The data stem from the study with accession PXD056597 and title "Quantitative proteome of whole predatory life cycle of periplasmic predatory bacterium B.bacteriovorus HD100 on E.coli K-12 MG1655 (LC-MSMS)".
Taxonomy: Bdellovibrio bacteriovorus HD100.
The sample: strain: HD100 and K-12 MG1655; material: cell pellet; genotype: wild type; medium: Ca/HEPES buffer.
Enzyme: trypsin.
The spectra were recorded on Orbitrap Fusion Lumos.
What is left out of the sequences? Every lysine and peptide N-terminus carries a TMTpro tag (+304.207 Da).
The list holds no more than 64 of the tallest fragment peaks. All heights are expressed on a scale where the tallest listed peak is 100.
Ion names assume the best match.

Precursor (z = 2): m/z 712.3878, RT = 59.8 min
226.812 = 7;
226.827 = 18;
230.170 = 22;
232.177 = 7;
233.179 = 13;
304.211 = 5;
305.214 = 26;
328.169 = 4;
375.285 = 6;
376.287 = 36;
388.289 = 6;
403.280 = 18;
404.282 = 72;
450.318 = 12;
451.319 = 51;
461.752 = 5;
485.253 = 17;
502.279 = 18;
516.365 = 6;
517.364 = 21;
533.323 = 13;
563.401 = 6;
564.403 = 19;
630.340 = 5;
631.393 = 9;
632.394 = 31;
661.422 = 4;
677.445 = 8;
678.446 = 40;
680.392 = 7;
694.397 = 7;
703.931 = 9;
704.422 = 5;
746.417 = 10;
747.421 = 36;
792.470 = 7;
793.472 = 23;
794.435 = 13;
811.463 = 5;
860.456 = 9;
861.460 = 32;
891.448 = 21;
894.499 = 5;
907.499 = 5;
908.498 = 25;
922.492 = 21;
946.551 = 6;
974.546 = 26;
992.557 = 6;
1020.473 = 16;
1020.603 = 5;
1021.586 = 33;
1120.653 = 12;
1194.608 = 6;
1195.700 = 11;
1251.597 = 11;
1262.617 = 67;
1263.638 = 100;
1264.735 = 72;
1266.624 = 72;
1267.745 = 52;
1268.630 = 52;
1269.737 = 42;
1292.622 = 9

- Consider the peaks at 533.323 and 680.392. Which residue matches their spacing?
  gap=147.069; residue=phenylalanine (F); residue mass=147.068

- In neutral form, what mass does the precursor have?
  It is 1422.761 Da, since (m/z − 1.00728) × 2 gives that value.

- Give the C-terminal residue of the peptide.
  Arginine (R).

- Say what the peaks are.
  {"y4": 502.279, "y5 +Q": 630.340, "y7 +FN": 891.448, "b1 +V": 404.282, "b2 +E": 533.323, "b3 +F": 680.392, "b4 +N": 794.435, "b5 +Q": 922.492, "y4-NH3": 485.253, "a1": 376.287, "a5": 894.499, "whole tag": 305.214}

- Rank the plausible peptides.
  VEFNQPMVR (prob. 99%)
Probable second peptide in the scan: VIDDNLK, charge 2, m/z 712.93; its peaks: y1 451.319, b2 517.364, y2 564.403, b3 632.394, y3 678.446, b4 747.421, y4 793.472, b5 861.460, y5 908.498, b6 974.546, y6 1021.586